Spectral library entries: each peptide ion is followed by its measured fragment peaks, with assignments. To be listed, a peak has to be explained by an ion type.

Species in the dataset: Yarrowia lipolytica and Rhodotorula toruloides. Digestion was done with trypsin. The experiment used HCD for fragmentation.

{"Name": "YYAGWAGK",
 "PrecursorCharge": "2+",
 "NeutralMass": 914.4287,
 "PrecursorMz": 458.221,
 "MZ": [129.102,130.086,136.074,147.112,159.091,186.122,204.133,275.169,299.138,315.143,327.133,386.182,461.248,518.271,589.308,752.372],
 "abundance": [6,5,100,6,6,3,18,13,69,8,14,8,3,17,90,28],
 "label": ["y1-H2O","y1-NH3","Imm-Y","y1","Imm-W","y2-H2O","y2","y3","a2","internal AGW","b2","internal AGWA","y4","y5","y6","y7"]}
Reliability: 0.99